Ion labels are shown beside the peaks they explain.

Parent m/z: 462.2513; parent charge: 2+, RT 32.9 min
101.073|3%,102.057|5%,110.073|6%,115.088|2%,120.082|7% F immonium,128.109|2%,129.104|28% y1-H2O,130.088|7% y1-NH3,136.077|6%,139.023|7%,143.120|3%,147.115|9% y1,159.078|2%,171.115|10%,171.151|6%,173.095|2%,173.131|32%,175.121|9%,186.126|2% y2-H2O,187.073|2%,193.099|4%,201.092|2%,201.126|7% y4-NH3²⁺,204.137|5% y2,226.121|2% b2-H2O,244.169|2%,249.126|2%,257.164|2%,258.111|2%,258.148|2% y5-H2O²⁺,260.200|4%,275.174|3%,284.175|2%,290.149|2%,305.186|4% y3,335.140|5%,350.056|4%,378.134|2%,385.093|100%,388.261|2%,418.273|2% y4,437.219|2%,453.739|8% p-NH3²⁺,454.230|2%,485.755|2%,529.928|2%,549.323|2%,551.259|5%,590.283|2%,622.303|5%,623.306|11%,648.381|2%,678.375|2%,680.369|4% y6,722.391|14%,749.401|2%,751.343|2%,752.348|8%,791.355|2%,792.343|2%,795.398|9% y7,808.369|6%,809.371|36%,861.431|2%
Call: KDFDLTGK
Est. probability: 90%
Could also be: none in contention
Modifications: none
Chemical formula: C41H66N10O14
Calculated monoisotopic mass: 922.4760 Da
Precursor error: +13.0 ppm
Intensity explained: 22%
Neutral mass: 922.488 Da
Residues the ladder does not order: F3-D4

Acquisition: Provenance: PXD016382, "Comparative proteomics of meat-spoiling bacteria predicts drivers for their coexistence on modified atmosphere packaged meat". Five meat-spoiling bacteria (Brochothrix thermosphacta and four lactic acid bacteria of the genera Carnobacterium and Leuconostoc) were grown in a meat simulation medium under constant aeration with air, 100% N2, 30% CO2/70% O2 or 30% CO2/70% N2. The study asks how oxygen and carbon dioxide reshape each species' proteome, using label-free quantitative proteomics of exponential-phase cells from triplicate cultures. The sample: material: bacterial cells; medium: meat simulation medium; time: exponential growth phase. Proteins were proteolysed with trypsin. Measured on Q Exactive HF-X (HCD).